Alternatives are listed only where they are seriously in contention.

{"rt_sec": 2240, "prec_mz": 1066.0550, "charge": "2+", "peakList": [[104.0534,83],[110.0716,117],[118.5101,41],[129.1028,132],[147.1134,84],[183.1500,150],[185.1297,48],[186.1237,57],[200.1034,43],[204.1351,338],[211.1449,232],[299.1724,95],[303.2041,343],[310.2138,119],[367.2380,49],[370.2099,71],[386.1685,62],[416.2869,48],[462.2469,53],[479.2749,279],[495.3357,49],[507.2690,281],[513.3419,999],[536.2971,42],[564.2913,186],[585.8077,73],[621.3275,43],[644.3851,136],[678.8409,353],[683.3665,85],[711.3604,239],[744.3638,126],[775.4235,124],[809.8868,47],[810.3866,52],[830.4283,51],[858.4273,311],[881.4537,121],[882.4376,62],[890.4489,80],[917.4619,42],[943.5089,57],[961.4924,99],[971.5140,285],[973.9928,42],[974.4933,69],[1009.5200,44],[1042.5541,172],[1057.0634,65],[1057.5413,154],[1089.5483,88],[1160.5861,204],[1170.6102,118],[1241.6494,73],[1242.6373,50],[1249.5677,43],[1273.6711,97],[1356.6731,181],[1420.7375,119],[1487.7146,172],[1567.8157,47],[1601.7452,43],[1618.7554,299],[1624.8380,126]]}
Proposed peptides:
#1 IANAHGFFIAQADMMPLVGK	0.99
Modifications: none
Chemical formula: C97H151N25O25S2
Precursor error: +9.4 ppm
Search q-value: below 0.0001
Source protein: Large ribosomal subunit protein uL1 (rpl1, Q6M0L0)
Residues: 98-117
Organism: Methanococcus maripaludis
Neutral mass: 2130.095 Da
Order not fixed by the main ion series: I1-A2
What each peak is: 513.3419 y5 | 678.8409 b13 2+ | 303.2041 y3 | 204.1351 y2 | 858.4273 b8 | 1618.7554 b15 | 971.5140 b9 | 507.2690 b5 | 479.2749 a5 | 711.3604 b7 | 211.1449 PL internal | 1160.5861 y11 | 564.2913 b6 | 1356.6731 b13 | 1487.7146 b14 | 1042.5541 b10 | 1057.5413 precursor-NH3 2+ | 183.1500 PL-CO internal | 644.3851 y6 | 129.1028 y1-H2O | 744.3638 b14 2+ | 1624.8380 y15 | 775.4235 y7 | 881.4537 y16 2+ | 1420.7375 y13 | 310.2138 PLV internal | 1170.6102 b11 | 110.0716 imm(H) | 961.4924 y9 | 1273.6711 y12 | 299.1724 b3 | 1089.5483 y10 | 683.3665 a7 | 147.1134 y1 | 104.0534 imm(M) | 890.4489 y8 | 585.8077 b11 2+ | 1241.6494 b12 | 370.2099 b4 | 974.4933 y18 2+ isotope | 386.1685 AQAD internal | 186.1237 y2-H2O | 810.3866 b15 2+ isotope | 367.2380 PLVG internal | 185.1297 b2 | 416.2869 y4 | 1567.8157 y14 | 809.8868 b15 2+ | 621.3275 b12 2+ | 1601.7452 b15-NH3 | 200.1034 AQ internal | 973.9928 y18 2+ | 536.2971 a6

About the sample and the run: The study's record names Nitratidesulfovibrio vulgaris str. Hildenborough and Methanococcus maripaludis S2. Conditions of this sample: material: whole cells; medium: CCMA medium, anaerobic, 37 °C; time: stationary phase. enzyme=trypsin. Data were collected with HCD fragmentation on Orbitrap Exploris 480.